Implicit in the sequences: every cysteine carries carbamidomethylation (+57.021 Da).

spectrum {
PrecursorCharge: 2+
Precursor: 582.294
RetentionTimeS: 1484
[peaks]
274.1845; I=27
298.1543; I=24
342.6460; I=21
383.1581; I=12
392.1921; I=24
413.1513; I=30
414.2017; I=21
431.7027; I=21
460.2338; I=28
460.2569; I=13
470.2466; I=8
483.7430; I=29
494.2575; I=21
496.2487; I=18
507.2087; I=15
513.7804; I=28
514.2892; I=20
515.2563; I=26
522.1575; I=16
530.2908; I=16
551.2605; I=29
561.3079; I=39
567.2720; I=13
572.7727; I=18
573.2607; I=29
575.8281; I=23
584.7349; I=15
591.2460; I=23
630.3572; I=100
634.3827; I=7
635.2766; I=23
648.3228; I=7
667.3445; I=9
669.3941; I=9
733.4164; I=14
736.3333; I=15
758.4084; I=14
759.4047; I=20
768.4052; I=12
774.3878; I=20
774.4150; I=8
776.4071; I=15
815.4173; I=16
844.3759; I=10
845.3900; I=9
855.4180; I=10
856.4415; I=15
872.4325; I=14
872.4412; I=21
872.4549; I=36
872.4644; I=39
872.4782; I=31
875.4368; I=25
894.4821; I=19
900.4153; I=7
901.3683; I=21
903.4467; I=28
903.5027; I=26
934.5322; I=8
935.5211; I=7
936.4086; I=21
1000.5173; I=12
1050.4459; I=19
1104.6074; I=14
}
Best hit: YQNQGIADVR 0.99
Explained intensity: 18%
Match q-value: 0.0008
Protein: Serine aminopeptidase S33 domain-containing protein (NEF87_003948, A0ABY6HVW9)
Protein positions: 264-273
Taxon: Candidatus Lokiarchaeum
Residues the ladder does not order: A7-D8, V9-R10
Peak labels: 274.1845 is y2+ | 460.2569 is y4+ | 630.3572 is y6+ | 758.4084 is y7+ | 872.4549 is y8+ | 1000.5173 is y9+ | 591.2460 is b5+ | 855.4180 is y8-NH3+

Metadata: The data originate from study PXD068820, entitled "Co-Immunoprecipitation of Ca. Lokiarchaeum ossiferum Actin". The sample derives from Candidatus Lokiarchaeum ossiferum. Conditions of this sample: material: formaldehyde-crosslinked cell lysate; treatment: anti-Lokiactin antibody pull-down; extract: immunoprecipitation, on-bead digest. Protein cleavage by trypsin. What were the spectra measured on? timsTOF HT.